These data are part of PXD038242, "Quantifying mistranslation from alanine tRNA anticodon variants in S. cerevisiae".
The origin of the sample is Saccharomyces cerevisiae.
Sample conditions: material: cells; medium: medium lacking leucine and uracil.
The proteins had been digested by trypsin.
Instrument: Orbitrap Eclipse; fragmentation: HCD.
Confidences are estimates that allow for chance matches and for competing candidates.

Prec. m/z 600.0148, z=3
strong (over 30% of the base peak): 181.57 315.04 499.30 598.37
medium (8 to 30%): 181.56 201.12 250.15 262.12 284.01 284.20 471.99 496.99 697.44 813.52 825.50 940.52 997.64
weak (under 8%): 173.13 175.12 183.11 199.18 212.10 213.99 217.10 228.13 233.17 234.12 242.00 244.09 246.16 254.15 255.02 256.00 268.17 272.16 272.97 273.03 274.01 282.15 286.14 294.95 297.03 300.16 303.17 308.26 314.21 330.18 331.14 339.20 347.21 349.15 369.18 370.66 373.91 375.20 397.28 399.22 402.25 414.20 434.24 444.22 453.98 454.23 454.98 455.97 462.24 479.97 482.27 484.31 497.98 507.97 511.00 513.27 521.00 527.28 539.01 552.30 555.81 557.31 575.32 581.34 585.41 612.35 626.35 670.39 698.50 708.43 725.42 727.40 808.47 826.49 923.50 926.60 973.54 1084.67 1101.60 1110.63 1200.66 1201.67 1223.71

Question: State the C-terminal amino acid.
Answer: R = arginine.

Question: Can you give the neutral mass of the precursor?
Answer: 1797.023 Da, the result of (m/z minus 1.00728) times 3.

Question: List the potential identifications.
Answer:
#1 GGFLSILK[+42.0106]DQVVPNLR - 99%

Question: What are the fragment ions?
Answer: {"173.13": "LS-CO internal", "175.12": "y1", "183.11": "LS-H2O internal", "201.12": "LS internal", "212.10": "PN internal", "228.13": "QV internal", "234.12": "a3", "244.09": "DQ internal", "250.15": "y4²⁺", "262.12": "b3", "284.20": "LK[+42.0106] internal", "286.14": "K[+42.0106]D internal", "314.21": "LSI internal", "347.21": "a4", "375.20": "b4", "397.28": "ILK[+42.0106] internal", "399.22": "LK[+42.0106]D internal", "402.25": "y3", "414.20": "K[+42.0106]DQ internal", "434.24": "a5", "444.22": "b5-H2O", "462.24": "b5", "482.27": "y4-NH3", "484.31": "SILK[+42.0106] internal", "499.30": "y4", "513.27": "K[+42.0106]DQV internal", "527.28": "LK[+42.0106]DQ internal", "555.81": "y9²⁺", "557.31": "b6-H2O", "575.32": "b6", "581.34": "y5-NH3", "598.37": "y5", "670.39": "b7-H2O", "697.44": "y6", "808.47": "y7-NH3", "825.50": "y7", "923.50": "y8-NH3", "940.52": "y8", "973.54": "b9", "1101.60": "b10", "1110.63": "y9", "1200.66": "b11", "1201.67": "b11+i", "1223.71": "y10"}

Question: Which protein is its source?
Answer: Synchronized import protein 1 (SYO1, Q07395), residues 565 to 580.

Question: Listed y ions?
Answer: y1, y3, y4, y5, y6, y7, y8, y9 and y10.

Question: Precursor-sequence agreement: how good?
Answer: The m/z calculates to 600.0122, so the error is +4.3 ppm.

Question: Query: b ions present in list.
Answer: b3, b4, b5, b6, b9, b10 and b11.